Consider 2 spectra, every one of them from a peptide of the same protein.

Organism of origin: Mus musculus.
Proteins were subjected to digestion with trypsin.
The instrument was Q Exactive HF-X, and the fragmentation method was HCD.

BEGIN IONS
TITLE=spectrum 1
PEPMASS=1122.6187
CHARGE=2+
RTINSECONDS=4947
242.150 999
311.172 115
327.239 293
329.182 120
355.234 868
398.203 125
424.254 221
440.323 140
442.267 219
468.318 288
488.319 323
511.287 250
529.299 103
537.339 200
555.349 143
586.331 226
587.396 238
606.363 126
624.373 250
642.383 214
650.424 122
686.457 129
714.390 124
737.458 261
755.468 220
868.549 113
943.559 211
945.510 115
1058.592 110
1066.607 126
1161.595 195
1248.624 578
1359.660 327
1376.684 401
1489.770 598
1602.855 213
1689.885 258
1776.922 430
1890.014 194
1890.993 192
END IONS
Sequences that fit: {"GAIILSSLLQSCDQEVVNKVK": "almost certain, 99%"}
Peak annotations:
488.319: y4
686.457: y6
943.559: y8
1058.592: y9
1161.595: y10
1248.624: y11
1376.684: y12
1489.770: y13
1602.855: y14
1689.885: y15
1776.922: y16
1890.014: y17
945.510: y17^2+
242.150: b3
355.234: b4
468.318: b5
555.349: b6
642.383: b7
755.468: b8
868.549: b9
1359.660: y12-NH3
537.339: b6-H2O
624.373: b7-H2O
737.458: b8-H2O
1066.607: b11-NH3
327.239: a4
440.323: a5
311.172: int LQS-H2O
329.182: int LQS
442.267: int SLLQ

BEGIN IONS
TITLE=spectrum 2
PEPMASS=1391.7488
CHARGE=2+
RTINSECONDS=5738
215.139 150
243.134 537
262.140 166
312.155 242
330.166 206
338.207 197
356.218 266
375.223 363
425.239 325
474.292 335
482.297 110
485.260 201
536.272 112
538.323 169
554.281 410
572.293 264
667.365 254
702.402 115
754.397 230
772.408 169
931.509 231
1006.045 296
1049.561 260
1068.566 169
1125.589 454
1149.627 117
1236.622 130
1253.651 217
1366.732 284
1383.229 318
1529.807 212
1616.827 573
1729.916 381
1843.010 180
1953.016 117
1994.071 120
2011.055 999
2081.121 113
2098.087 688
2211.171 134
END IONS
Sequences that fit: {"ELLESISPALLSYLQGHTQEVVLDK": "almost certain, 99%"}
Peak annotations:
262.140: y2
375.223: y3
474.292: y4
702.402: y6
931.509: y8
1068.566: y9
1125.589: y10
1253.651: y11
1366.732: y12
1529.807: y13
1616.827: y14
1729.916: y15
1843.010: y16
1006.045: y18^2+
1049.561: y19^2+
1149.627: y21^2+
243.134: b2
356.218: b3
485.260: b4
572.293: b5
772.408: b7
1953.016: b18
1236.622: y11-NH3
1994.071: y18-NH3
338.207: b3-H2O
554.281: b5-H2O
667.365: b6-H2O
754.397: b7-H2O
215.139: a2
1383.229: precursor-NH3^2+
312.155: int LES-H2O
330.166: int LES
482.297: int PALLS

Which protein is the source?
Pumilio homolog 3 (Pum3, Q8BKS9).

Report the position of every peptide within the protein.
ELLESISPALLSYLQGHTQEVVLDK (480-504), GAIILSSLLQSCDQEVVNKVK (598-618).

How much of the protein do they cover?
46 of 647 residues (7%).